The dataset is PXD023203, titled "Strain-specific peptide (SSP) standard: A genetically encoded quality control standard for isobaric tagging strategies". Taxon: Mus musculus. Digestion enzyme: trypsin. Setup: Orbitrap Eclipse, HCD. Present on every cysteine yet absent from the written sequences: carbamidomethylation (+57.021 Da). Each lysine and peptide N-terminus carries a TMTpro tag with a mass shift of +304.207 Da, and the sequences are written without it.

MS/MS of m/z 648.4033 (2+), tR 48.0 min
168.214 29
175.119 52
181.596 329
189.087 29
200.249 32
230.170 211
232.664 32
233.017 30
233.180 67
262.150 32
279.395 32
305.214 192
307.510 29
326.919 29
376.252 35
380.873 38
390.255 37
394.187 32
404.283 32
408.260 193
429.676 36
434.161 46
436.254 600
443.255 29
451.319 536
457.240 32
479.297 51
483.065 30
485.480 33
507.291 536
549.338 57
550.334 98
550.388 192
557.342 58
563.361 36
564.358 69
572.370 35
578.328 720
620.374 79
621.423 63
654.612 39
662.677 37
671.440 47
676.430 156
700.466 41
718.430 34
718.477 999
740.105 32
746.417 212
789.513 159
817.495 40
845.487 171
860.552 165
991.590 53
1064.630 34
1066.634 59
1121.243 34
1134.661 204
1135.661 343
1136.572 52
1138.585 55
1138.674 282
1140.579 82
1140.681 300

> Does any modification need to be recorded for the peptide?
No, none.

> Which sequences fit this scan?
MAAPAVK
Confidence: firm

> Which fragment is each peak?
- tag ion, 305.214
- a1, 408.260
- b1, 436.254
- y1, 451.319
- a2, 479.297
- b2, 507.291
- a3, 550.334
- y2, 550.388
- b3, 578.328
- y3, 621.423
- y4-H2O, 700.466
- a5, 718.430
- y4, 718.477
- b5, 746.417
- y5, 789.513
- a6, 817.495
- b6, 845.487
- y6, 860.552

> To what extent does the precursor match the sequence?
The calculated value is m/z 648.4037, and the resulting error is -0.6 ppm.

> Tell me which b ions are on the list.
b1, b2, b3, b5 and b6.

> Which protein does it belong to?
Kinesin family member 13B (Kif13b, A0A286YCV9), residues 1525 to 1531.